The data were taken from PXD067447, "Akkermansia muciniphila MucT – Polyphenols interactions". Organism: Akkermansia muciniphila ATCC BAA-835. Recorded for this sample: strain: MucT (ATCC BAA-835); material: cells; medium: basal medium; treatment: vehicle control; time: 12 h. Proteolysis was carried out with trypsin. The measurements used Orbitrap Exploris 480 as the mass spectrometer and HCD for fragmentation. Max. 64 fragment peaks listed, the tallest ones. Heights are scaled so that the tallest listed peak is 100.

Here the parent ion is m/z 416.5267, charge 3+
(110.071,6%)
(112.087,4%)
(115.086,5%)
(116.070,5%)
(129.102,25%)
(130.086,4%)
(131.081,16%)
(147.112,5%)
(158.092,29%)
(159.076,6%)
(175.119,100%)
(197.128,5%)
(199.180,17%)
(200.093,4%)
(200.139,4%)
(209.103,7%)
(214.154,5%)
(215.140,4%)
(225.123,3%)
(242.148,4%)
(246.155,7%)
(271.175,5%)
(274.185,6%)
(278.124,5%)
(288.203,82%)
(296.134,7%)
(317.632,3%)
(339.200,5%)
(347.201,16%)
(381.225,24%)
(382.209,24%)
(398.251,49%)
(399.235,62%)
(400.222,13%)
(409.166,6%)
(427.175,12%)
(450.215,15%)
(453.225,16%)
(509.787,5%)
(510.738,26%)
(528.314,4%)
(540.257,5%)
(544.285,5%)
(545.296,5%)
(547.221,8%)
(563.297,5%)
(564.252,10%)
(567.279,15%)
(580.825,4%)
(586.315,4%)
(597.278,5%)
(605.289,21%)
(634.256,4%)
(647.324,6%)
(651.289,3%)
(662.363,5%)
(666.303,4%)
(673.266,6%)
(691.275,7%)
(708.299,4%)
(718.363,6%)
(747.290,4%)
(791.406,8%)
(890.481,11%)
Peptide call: AHSMLGSNCTAR
Posterior probability: 0.99
Modifications: none
Formula: C48H82N18O17S2
Error: +2.9 ppm
Matched intensity: 33%
Bonds covered: 10 of 11
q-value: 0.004
Protein's organism: Akkermansia muciniphila
Annotated peaks: 175.119 -> y(1), 246.155 -> y(2), 347.201 -> y(3), 450.215 -> y(4), 564.252 -> y(5), 651.289 -> y(6), 708.299 -> y(7), 209.103 -> b(2), 296.134 -> b(3), 427.175 -> b(4), 540.257 -> b(5), 597.278 -> b(6), 158.092 -> y(1)-NH3, 547.221 -> y(5)-NH3, 634.256 -> y(6)-NH3, 317.632 -> y(6)-NH3^2, 691.275 -> y(7)-NH3, 278.124 -> b(3)-H2O, 409.166 -> b(4)-H2O, 666.303 -> b(7)-H2O, 110.071 -> Imm-H, 112.087 -> Imm-R-NH3
Looks chimeric with: SAAKVEVDTTVK [z=3] - 147.112 -> y(1), 159.076 -> b(2), 563.297 -> y(5), 586.315 -> b(6), 791.406 -> y(7), 890.481 -> y(8)